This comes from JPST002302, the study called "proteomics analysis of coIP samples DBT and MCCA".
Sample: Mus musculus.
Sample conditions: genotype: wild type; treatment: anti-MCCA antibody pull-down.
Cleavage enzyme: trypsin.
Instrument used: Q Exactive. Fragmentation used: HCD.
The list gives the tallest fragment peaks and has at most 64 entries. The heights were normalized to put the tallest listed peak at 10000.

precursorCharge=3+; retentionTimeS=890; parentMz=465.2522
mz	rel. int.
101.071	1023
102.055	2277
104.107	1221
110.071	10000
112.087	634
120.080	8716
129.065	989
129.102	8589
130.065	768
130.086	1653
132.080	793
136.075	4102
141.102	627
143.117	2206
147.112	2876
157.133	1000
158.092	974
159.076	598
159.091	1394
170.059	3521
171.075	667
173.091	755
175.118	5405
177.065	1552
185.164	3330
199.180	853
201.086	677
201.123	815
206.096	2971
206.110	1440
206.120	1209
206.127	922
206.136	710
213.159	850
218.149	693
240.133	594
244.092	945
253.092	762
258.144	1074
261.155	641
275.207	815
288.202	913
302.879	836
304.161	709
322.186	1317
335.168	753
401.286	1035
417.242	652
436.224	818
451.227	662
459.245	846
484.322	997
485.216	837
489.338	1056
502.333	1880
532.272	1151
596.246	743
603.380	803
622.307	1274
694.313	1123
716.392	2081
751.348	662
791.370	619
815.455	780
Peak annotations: 175.118 (y1), 288.202 (y2), 401.286 (y3), 502.333 (y4), 603.380 (y5), 201.086 (b2), 451.227 (b4), 694.313 (b7), 791.370 (b8), 158.092 (y1-NH3), 484.322 (y4-H2O), 173.091 (a2), 459.245 (precursor-H2O^3), 244.092 (int. GGE), 102.055 (immonium E), 110.071 (immonium H), 112.087 (immonium R-NH3)
Peptide: (ac)-ASLHGGEPTTIIR, probability 80%
Neutral mass: 1392.735 Da